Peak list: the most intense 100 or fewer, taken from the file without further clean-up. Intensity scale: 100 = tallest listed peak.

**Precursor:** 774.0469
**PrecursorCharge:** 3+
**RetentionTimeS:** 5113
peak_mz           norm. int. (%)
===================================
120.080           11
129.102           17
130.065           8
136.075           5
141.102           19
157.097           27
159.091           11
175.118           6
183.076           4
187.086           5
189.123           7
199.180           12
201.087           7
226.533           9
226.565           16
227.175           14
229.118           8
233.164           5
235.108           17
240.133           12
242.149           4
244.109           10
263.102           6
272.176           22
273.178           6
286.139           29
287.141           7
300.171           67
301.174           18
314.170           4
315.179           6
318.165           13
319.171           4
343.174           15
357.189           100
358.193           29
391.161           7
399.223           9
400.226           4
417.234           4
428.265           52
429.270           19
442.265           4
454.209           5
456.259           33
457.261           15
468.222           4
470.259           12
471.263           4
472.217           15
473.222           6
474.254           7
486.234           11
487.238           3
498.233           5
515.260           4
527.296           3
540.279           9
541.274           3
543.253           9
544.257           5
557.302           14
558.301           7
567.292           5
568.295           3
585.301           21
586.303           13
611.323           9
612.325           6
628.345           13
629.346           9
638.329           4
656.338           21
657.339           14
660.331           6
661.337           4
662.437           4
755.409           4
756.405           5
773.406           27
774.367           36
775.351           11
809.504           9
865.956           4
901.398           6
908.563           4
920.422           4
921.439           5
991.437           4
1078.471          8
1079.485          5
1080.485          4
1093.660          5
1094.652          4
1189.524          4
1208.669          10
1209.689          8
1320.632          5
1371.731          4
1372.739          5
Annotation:
| m/z | ion |
|---|---|
| 175.118 | y1 |
| 662.437 | y5 |
| 809.504 | y6 |
| 908.563 | y7 |
| 1093.660 | y9 |
| 1208.669 | y10 |
| 1371.731 | y11 |
| 865.956 | y14^2+ |
| 263.102 | b2 |
| 391.161 | b3 |
| 921.439 | y15-NH3^2+ |
| 235.108 | a2 |
| 120.080 | immonium F |
| 136.075 | immonium Y |
| 1372.739 | y11 iso1 |
Interpretation: DFQAQTEEYN[+0.9840]GQVFFVLKR
How sure: 90%
Chemical formula: C106H154N26O33 | Share of listed intensity explained: 9% | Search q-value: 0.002 | Measured neutral mass: 2319.119 Da | Order not fixed by the main ion series: D1-F2, A4-Q5, T6-E8, G11-Q12, F15-K18

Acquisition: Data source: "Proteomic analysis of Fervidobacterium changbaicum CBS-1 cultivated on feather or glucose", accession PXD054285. Taxonomy: Fervidobacterium changbaicum. Experimental condition: strain: CBS-1; genome: CP026721. Protein digestion was performed with trypsin. Source instrument: Orbitrap Exploris 480.